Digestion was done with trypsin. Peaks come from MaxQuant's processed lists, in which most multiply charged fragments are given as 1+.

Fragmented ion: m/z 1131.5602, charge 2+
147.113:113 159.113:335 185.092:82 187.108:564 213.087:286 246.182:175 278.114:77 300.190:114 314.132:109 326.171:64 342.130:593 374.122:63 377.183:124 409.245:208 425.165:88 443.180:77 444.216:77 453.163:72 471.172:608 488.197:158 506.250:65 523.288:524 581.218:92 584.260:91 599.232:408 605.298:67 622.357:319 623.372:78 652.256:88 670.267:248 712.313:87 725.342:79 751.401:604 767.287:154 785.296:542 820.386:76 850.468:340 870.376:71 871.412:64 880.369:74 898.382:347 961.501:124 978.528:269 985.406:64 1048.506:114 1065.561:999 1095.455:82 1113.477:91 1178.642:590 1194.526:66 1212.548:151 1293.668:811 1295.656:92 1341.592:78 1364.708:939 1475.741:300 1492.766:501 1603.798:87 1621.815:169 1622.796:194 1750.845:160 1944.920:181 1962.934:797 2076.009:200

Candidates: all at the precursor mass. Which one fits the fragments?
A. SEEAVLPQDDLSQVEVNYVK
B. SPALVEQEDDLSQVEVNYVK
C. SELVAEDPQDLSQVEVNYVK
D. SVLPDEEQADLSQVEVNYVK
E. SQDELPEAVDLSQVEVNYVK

D, that is, SVLPDEEQADLSQVEVNYVK.

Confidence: high, 99%
Labelled peaks: y1 147.113 | a2 159.113 | int(PD-CO) 185.092 | b2 187.108 | int(PD) 213.087 | y2 246.182 | int(NY) 278.114 | b3 300.190 | int(LPD) 326.171 | int(PDE) 342.130 | int(DEE) 374.122 | int(VNY) 377.183 | y3 409.245 | int(PDEE) 471.172 | y4 523.288 | int(PDEEQ) 599.232 | y5 622.357 | int(PDEEQA) 670.267 | y6 751.401 | y7 850.468 | y8-NH3 961.501 | y8 978.528 | y9 1065.561 | y10 1178.642 | y11 1293.668 | y12 1364.708 | y13-NH3 1475.741 | y13 1492.766 | y14-H2O 1603.798 | y14 1621.815 | y15 1750.845 | y17-H2O 1944.920 | y17 1962.934 | y18 2076.009